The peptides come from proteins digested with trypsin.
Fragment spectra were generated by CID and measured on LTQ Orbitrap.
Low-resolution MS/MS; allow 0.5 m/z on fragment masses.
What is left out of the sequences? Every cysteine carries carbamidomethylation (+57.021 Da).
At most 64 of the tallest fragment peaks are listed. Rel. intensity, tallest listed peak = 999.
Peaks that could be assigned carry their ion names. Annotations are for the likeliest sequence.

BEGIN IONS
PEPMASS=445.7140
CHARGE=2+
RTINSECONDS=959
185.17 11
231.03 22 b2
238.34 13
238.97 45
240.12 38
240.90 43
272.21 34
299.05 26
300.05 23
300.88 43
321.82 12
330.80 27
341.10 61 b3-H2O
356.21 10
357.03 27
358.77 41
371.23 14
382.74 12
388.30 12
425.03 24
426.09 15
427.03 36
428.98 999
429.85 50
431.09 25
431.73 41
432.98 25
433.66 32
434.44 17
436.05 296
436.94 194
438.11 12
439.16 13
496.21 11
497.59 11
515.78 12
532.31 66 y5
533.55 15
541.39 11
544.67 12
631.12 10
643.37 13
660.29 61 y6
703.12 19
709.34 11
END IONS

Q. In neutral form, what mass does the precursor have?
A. 889.413 Da, which is the difference m/z − 1.00728 multiplied by 2.

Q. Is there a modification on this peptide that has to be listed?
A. No reportable modification.

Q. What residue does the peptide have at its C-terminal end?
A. K (lysine).

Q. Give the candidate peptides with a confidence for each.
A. DDQGNTIK
Match probability: 0.98

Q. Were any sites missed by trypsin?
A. It has none.

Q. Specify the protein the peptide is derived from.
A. Phototropin-2 (PHOT2, P93025), residues 221 to 228; number of other genes with the same peptide: 1.

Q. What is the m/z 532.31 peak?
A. Assignment for m/z 532.31: y5, i.e. the last 5 residues (GNTIK), charge 1+.